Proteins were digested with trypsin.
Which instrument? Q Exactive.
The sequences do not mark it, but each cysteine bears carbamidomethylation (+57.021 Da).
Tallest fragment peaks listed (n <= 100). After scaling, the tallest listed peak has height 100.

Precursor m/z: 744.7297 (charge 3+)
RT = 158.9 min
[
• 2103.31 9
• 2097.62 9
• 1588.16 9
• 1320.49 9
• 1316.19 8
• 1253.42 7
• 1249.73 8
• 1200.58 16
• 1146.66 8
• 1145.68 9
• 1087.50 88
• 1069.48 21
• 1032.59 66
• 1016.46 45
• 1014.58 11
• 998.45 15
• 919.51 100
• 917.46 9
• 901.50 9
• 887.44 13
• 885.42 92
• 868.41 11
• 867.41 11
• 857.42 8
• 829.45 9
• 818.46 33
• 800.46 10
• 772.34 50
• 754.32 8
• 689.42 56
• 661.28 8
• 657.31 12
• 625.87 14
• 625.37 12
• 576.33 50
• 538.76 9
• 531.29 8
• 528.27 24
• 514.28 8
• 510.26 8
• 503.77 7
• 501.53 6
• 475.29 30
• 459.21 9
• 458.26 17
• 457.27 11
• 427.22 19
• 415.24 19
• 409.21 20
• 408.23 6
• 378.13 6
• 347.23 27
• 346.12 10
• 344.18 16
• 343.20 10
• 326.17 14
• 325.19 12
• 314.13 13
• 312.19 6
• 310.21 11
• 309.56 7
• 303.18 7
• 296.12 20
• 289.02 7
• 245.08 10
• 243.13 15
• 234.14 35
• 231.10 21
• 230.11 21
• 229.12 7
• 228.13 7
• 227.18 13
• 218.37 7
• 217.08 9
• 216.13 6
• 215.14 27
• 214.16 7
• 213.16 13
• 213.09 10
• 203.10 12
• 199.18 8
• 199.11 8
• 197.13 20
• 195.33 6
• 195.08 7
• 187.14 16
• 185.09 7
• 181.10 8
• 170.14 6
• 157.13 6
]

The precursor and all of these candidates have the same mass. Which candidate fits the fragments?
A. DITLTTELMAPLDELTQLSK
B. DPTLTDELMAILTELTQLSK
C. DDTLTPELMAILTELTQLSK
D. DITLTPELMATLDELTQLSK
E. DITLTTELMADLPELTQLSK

Option B. Number of matched b and y ions: 7 for A, 18 for B, 14 for C, 7 for D and 8 for E.

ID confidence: confident, 98%
Fragment matches:
181.10	int(PT-H2O)
185.09	a2
187.14	int(TL-CO)
195.08	b2-H2O
197.13	int(TL-H2O)
199.11	int(PT)
199.18	int(IL-CO)
203.10	int(TE-CO)
213.09	b2
215.14	int(TL)
216.13	y2-H2O
217.08	int(TD)
227.18	int(IL)
230.11	int(TQ)
231.10	int(TE)
234.14	y2
243.13	int(EL)
245.08	int(DE)
296.12	b3-H2O
312.19	int(PTL)
314.13	b3
325.19	int(LTQ-H2O)
326.17	int(LTE-H2O)
343.20	int(LTQ)
344.18	int(LTE)
346.12	int(TDE)
347.23	y3
409.21	b4-H2O
427.22	b4
457.27	y4-H2O
458.26	y4-NH3
459.21	int(LTDE)
475.29	y4
510.26	b5-H2O
528.27	b5
576.33	y5
657.31	int(PTLTDE)
689.42	y6
754.32	b7-H2O
772.34	b7
800.46	y7-H2O
818.46	y7
867.41	b8-H2O
868.41	b8-H2O 13C
885.42	b8
901.50	y8-H2O
919.51	y8
998.45	b9-H2O
1014.58	y9-H2O
1016.46	b9
1032.59	y9
1069.48	b10-H2O
1087.50	b10
1145.68	y10
1200.58	b11